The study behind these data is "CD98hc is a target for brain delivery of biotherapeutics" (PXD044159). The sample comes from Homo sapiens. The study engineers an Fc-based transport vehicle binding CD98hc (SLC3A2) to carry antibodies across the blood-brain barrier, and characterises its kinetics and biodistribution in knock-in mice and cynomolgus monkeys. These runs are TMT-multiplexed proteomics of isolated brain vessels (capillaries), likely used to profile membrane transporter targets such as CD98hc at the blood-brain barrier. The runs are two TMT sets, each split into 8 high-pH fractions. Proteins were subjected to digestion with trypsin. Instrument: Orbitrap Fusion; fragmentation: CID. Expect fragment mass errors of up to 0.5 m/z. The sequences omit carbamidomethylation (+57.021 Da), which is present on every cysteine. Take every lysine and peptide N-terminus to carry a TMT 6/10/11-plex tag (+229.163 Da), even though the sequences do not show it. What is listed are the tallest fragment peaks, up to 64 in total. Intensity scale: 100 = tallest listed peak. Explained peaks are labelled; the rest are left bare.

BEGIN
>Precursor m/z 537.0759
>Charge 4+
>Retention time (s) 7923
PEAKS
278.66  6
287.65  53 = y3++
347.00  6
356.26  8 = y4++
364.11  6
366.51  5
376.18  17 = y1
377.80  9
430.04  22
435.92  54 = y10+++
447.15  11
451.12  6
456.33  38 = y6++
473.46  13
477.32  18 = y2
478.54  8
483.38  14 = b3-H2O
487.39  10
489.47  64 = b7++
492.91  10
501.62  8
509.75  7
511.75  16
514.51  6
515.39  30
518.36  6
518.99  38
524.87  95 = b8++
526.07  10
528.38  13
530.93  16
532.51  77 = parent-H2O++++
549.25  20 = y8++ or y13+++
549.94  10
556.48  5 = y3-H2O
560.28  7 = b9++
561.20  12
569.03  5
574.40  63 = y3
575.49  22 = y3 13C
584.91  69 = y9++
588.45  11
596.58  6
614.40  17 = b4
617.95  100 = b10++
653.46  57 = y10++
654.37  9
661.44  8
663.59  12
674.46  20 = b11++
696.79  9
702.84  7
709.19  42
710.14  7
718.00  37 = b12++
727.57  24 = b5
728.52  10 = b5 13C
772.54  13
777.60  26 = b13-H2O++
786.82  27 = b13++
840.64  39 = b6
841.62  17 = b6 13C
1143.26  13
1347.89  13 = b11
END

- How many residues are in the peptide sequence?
  Residue count: 16.

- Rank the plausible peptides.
  ALSLLLHAADISHPTK
Confidence: 0.99